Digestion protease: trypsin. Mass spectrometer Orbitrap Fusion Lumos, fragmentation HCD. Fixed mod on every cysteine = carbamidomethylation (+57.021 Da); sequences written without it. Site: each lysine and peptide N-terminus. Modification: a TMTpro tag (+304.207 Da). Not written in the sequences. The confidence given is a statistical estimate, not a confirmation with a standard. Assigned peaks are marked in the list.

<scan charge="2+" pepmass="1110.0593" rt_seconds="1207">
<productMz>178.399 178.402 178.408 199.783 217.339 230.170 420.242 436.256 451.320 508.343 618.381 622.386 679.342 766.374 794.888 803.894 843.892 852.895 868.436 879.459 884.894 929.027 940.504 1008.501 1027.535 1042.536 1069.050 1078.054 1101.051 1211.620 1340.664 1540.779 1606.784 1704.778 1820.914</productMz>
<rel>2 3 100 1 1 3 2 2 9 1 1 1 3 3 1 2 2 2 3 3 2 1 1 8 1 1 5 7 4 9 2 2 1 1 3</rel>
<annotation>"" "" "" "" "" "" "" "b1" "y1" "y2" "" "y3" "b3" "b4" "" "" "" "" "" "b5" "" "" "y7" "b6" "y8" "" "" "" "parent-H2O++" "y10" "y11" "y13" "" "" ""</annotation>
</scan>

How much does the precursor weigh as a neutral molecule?
2218.104 Da, where the mass equals 2 times (m/z − 1.00728).

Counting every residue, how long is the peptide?
Length: 16 residues.

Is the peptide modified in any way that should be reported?
No modification to report.

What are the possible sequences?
{"MNESLEPSSSSGSNGK": "99%"}